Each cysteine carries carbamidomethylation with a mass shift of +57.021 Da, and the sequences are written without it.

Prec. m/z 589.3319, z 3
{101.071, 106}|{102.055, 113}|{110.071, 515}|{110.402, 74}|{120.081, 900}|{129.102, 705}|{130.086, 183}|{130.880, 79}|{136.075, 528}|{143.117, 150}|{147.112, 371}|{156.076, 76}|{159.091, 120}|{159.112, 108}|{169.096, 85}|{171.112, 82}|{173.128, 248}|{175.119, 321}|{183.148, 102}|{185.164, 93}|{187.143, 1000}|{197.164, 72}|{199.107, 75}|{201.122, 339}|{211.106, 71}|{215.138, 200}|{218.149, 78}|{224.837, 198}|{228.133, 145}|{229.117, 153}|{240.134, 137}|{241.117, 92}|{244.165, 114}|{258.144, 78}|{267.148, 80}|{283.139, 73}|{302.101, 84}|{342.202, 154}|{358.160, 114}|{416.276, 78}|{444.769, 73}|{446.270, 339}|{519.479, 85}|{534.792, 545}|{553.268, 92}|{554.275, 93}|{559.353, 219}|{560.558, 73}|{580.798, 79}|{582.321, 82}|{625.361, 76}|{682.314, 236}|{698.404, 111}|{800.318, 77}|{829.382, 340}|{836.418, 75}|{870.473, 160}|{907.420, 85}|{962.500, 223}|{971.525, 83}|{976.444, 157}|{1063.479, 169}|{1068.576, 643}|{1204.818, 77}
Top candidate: KELDLVPTSSHLSLAR
Confidence: fairly high, 90%
Also possible: none close
Modifications: none
Error: +0.3 ppm
Cleavages seen: 7 of 15
Observed mass: 1764.974 Da
Annotation: 102.055 (E immonium), 110.071 (H immonium), 175.119 (y1), 240.134 (b2-H2O), 241.117 (b2-NH3), 258.144 (b2), 342.202 (int(LDL)), 358.160 (int(ELD)), 446.270 (y4), 534.792 (y10 2+), 559.353 (y5), 698.404 (b6), 870.473 (y8), 971.525 (y9), 1068.576 (y10)

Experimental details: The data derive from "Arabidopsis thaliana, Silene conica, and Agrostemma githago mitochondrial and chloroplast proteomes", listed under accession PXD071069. The sample: organism: Arabidopsis thaliana; strain: Col-0; material: purified chloroplasts from rosette leaves; time: about 9 weeks after sowing; medium: potting mix, short day (10 h light); extract: PreOmics iST lysis, S-trap tryptic digest. Proteins were digested with trypsin. Which instrument and fragmentation? Q Exactive HF and HCD.